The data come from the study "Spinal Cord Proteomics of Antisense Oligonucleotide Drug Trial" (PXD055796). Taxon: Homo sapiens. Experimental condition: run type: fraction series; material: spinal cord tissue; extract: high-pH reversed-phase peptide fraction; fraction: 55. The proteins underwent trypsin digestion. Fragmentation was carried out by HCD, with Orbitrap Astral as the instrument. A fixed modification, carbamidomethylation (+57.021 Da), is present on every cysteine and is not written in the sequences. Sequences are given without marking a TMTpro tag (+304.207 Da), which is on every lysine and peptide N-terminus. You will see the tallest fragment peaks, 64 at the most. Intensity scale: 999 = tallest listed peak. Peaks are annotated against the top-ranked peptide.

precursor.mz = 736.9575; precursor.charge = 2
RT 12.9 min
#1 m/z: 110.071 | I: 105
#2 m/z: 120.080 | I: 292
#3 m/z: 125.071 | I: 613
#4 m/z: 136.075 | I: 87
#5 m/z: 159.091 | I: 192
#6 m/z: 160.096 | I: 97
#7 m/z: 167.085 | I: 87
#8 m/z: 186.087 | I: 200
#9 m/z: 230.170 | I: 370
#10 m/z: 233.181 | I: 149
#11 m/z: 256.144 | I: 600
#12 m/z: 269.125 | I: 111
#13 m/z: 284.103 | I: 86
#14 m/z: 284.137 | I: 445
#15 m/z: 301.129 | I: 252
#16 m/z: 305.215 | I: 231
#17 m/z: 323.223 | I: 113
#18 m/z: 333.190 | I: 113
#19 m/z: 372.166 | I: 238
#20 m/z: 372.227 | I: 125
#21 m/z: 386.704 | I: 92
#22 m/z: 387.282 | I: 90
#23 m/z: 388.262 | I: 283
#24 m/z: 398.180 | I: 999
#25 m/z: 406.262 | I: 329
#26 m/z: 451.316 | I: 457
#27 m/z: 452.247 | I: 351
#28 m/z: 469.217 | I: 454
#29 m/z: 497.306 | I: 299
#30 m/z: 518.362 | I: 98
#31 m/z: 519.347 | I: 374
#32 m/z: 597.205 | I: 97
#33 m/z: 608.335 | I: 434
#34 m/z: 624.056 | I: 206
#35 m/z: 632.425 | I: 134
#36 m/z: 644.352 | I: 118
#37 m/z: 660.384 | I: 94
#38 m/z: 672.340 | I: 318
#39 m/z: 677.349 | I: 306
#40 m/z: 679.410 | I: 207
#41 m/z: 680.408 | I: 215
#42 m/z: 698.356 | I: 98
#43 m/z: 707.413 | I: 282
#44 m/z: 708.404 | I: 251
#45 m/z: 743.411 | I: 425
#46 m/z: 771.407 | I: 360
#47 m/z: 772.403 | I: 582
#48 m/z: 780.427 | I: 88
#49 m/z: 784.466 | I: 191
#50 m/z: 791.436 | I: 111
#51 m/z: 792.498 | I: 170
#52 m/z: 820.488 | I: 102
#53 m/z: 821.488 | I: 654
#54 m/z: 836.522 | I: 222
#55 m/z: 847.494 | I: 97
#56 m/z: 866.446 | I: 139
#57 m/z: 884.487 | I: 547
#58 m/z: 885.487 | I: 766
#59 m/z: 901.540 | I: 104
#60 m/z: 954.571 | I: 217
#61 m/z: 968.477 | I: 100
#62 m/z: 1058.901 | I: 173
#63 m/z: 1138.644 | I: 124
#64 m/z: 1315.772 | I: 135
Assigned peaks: 120.080 [Imm-F]; 159.091 [Imm-W]; 305.215 [intact tag]; 406.262 [b1]; 451.316 [y1]; 519.347 [b2]; 632.425 [b3]; 784.466 [y3]; 836.522 [b5]; 954.571 [y5]
Candidate: TLLGFWK (prob. 90%)
Mods: only the fixed ones; Precursor mass error: -3.0 ppm; Intensity explained: 16%; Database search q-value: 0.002; Species: Homo sapiens; Observed mass: 1471.900 Da